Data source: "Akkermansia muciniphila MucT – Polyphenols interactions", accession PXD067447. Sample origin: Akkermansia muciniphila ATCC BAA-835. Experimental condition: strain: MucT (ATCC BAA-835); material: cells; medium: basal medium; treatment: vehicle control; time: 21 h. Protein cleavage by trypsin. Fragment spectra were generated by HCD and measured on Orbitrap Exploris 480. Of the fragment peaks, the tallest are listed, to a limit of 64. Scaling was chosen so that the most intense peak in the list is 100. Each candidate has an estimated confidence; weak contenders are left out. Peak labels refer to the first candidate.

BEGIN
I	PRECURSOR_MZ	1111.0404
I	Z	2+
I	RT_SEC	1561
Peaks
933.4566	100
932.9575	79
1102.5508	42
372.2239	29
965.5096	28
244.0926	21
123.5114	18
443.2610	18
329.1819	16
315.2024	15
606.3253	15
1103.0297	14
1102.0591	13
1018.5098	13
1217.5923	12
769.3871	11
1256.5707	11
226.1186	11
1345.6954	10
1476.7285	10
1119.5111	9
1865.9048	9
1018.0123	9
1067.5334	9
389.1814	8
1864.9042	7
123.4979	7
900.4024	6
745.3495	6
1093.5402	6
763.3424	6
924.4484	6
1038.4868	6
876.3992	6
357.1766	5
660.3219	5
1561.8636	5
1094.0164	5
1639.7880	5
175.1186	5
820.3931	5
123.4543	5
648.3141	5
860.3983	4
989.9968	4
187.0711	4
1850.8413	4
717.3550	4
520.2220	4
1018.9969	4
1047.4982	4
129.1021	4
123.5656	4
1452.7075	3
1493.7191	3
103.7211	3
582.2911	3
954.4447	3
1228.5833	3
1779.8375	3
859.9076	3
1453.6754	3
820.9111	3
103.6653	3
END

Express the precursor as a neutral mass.
That works out to 2220.066 Da: (m/z − 1.00728) × 2.

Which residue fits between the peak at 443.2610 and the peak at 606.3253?
The spacing comes out at 163.0643. That corresponds to tyrosine (Y), residue mass 163.0633.

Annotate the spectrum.
129.10: y1-H2O; 187.07: b2; 226.12: int(PQ); 244.09: b3; 315.20: y3; 329.18: a4; 357.18: b4; 372.22: y4; 389.18: int(PQY); 443.26: y5; 520.22: int(PQYM); 582.29: b6; 606.33: y6; 648.31: int(PQYMK); 717.36: a7; 745.35: b7; 763.34: int(PQYMKD); 769.39: y7; 820.39: y14(2+); 876.40: b8; 924.45: y16-NH3(2+); 932.96: y16(2+); 933.46: y16(2+) isotope; 965.51: y9; 1018.01: y18(2+); 1018.51: y18(2+) isotope; 1119.51: b10; 1217.59: y11; 1228.58: a11; 1256.57: b11; 1345.70: y12; 1452.71: b13; 1476.73: y13; 1639.79: y14; 1864.90: y16; 1865.90: y16 isotope

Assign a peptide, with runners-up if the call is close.
GEGLPQYMKDHPVYYAGPAK
Confidence: firm